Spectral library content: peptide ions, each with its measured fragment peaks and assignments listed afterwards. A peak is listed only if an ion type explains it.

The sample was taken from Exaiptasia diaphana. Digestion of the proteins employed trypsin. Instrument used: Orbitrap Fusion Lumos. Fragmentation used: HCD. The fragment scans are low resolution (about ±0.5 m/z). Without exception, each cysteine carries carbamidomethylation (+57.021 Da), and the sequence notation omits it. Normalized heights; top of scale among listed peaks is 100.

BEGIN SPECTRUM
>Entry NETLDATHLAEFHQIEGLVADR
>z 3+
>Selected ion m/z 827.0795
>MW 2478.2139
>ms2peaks
(244.12,100%) (b2)
(120.14,96%) (imm(F))
(1118.86,85%) (y20^2+)
(872.47,76%) (y8)
(175.19,74%) (y1)
(1011.84,64%) (y18^2+)
(1000.66,60%) (y9)
(799.61,54%) (y14^2+)
(759.38,48%) (y7)
(1001.64,48%) (y9 M+1)
(953.86,43%) (b17^2+ or y17^2+)
(216.13,41%) (a2)
(226.19,39%) (b2-18)
END SPECTRUM
Confidence: very high

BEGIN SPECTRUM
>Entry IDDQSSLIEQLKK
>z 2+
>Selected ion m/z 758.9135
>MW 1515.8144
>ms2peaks
(129.19,100%) (y1-18)
(1045.72,92%) (y9)
(958.64,79%) (y8)
(645.42,70%) (y5)
(1046.68,51%) (y9 M+1)
(229.14,46%) (b2)
(147.12,42%) (y1)
(871.61,41%) (y7)
(741.43,39%) (b7-18)
(201.17,37%) (a2)
(344.24,35%) (b3)
(275.26,34%) (y2)
(959.62,34%) (y8 M+1)
(499.37,32%) (y4-17)
(702.56,32%) (y12^2+)
(516.35,32%) (y4)
(628.33,31%) (b6-18)
(388.35,30%) (y3)
(872.60,27%) (y7 M+1)
(258.22,22%) (y2-17)
(1288.78,21%) (y11)
(1156.72,19%) (y10-17)
(587.40,19%) (y10^2+)
(472.23,19%) (b4)
(1403.85,17%) (y12)
(498.35,16%) (y4-18)
(742.46,16%) (b7-18 M+1)
(629.35,15%) (b6-18 M+1)
END SPECTRUM
Confidence: very high

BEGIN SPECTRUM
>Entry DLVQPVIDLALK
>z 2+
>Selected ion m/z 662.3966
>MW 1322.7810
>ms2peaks
(868.60,100%) (y8)
(229.16,71%) (b2)
(201.15,57%) (a2)
(672.49,57%) (y6)
(869.61,41%) (y8 M+1)
(673.45,31%) (y6 M+1)
(328.18,27%) (b3)
(129.20,18%) (y1-18)
(1177.70,17%) (b11)
(559.38,15%) (y5)
(434.98,15%) (y8^2+)
(444.34,14%) (y4)
(147.16,13%) (y1)
(996.62,13%) (y9)
(300.20,10%) (a3)
(747.40,10%) (b7-18)
(1095.60,10%) (y10)
(310.20,9%) (b3-18)
END SPECTRUM
Confidence: very high

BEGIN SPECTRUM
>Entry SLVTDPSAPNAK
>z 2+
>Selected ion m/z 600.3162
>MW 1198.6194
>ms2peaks
(684.47,100%) (y7)
(201.20,93%) (b2)
(173.18,78%) (a2)
(429.35,54%) (y4)
(900.52,44%) (y9)
(685.45,40%) (y7 M+1)
(129.18,34%) (y1-18)
(343.03,23%) (y7^2+)
(300.26,23%) (b3)
(901.52,22%) (y9 M+1)
(430.33,22%) (y4 M+1)
(999.54,20%) (y10)
(200.17,19%) (y2-18)
(799.46,19%) (y8)
(147.19,16%) (y1)
(500.33,13%) (y5)
(591.60,12%) (precursor-18^2+)
(800.50,11%) (y8 M+1)
(183.19,11%) (b2-18)
(1000.60,10%) (y10 M+1)
(587.39,10%) (y6)
(412.33,9%) (y4-17)
(498.41,8%) (b5-18)
(411.32,8%) (y4-18)
(218.27,7%) (y2)
(401.23,7%) (b4)
(569.40,7%) (y6-18)
(666.41,6%) (y7-18)
(383.29,6%) (b4-18)
END SPECTRUM
Confidence: very high

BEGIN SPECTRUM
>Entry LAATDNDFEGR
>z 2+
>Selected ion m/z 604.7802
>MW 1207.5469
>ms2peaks
(185.21,100%) (b2)
(1024.52,78%) (y9)
(120.17,75%) (imm(F))
(157.17,68%) (a2)
(953.47,57%) (y8)
(852.45,55%) (y7)
(737.42,54%) (y6)
(175.20,54%) (y1)
(848.42,46%) (b8)
(508.36,43%) (y4)
(1025.48,40%) (y9 M+1)
(586.30,33%) (b6)
(232.21,33%) (y2)
(1095.53,32%) (y10)
(361.31,30%) (y3)
(954.48,28%) (y8 M+1)
(853.42,27%) (y7 M+1)
(256.20,26%) (b3)
(1096.51,25%) (y10 M+1)
(623.48,24%) (y5)
(738.43,22%) (y6 M+1)
(569.38,20%) (b6-17)
END SPECTRUM
Confidence: very high

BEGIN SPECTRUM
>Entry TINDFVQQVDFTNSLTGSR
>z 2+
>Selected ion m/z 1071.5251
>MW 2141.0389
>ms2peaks
(1097.60,100%) (y10)
(982.54,75%) (y9)
(1196.67,73%) (y11)
(187.17,55%) (a2)
(1098.57,52%) (y10 M+1)
(1452.77,46%) (y13)
(1197.61,46%) (y11 M+1)
(1324.70,43%) (y12)
(983.57,39%) (y9 M+1)
(1453.75,36%) (y13 M+1)
(444.29,35%) (b4)
(835.51,33%) (y8)
(1435.74,30%) (y13-17)
(420.31,30%) (y4)
(120.12,28%) (imm(F))
(1325.73,27%) (y12 M+1)
(215.20,27%) (b2)
(734.35,24%) (y7)
(1307.70,21%) (b11)
(319.17,19%) (y3)
(573.32,17%) (b5-18)
(1551.86,16%) (y14)
(175.10,16%) (y1)
(563.34,16%) (a5)
(672.39,15%) (b6-18)
(620.40,15%) (y6)
(533.35,15%) (y5)
(1436.75,15%) (y13-17 M+1)
(591.34,14%) (b5)
(690.35,13%) (b6)
(836.44,13%) (y8 M+1)
(1552.81,12%) (y14 M+1)
(426.28,12%) (b4-18)
(329.17,12%) (b3)
(1434.76,11%) (y13-18)
(1308.73,9%) (b11 M+1)
(818.51,9%) (b7)
(1079.61,9%) (y10-18)
(403.25,8%) (y4-17)
(311.17,7%) (b3-18)
(621.26,7%) (y6 M+1)
(421.36,7%) (y4 M+1)
(735.43,7%) (y7 M+1)
END SPECTRUM
Confidence: very high